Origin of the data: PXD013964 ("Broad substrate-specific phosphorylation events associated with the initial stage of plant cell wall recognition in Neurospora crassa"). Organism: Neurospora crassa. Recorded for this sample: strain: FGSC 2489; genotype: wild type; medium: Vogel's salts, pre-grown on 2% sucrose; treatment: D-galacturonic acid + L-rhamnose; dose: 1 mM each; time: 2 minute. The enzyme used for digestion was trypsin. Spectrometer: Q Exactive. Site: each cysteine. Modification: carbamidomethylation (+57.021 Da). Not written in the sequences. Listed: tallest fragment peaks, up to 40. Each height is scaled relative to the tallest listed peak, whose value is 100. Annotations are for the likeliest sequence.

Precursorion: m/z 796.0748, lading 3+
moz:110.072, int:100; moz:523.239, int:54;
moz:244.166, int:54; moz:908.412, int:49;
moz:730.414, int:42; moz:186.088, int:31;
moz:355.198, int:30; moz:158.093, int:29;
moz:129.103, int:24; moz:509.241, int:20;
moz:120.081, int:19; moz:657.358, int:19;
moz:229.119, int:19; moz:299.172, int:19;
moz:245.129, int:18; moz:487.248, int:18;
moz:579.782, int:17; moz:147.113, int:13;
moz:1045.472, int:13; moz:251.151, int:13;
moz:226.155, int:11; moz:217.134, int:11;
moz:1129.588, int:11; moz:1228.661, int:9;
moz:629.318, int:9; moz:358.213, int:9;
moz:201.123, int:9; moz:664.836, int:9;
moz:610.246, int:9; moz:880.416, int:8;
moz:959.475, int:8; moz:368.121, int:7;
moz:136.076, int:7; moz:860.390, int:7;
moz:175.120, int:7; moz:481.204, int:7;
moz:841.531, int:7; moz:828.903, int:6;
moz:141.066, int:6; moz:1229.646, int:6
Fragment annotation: H immonium (110.072), F immonium (120.081), y1-H2O (129.103), y1 (147.113), a2 (158.093), b2 (186.088), DI-CO internal (201.123), PF-CO internal (217.134), y2-H2O (226.155), DI internal (229.119), y2 (244.166), PF internal (245.129), IH internal (251.151), b3 (299.172), y3-H2O (355.198), PFI internal (358.213), HDD internal (368.121), HDDI internal (481.204), b9++ (523.239), b10++ (579.782), b11++ (629.318), b12++ (664.836), y6 (730.414), b15++ (828.903), a8 (880.416), b8 (908.412), b9 (1045.472), y10 (1129.588), y11 (1228.661)
Best candidate: NAIEHDDIHIVAVNDPFIEPK
Confidence in the match: 99%
PTMs: none | Chemical formula: C107H164N28O34 | Monoisotopic mass: 2385.1965 Da | Explained intensity: 85% | Bond coverage: 10 of 20 | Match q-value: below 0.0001 | Protein: Glyceraldehyde-3-phosphate dehydrogenase (gpd-1, P54118) | Position in protein: 20-40 | Taxon: Neurospora crassa | Observed mass: 2385.203 Da | Order not shown by the fragments: N1-A2, E4-I8, V13-D15, P16-E19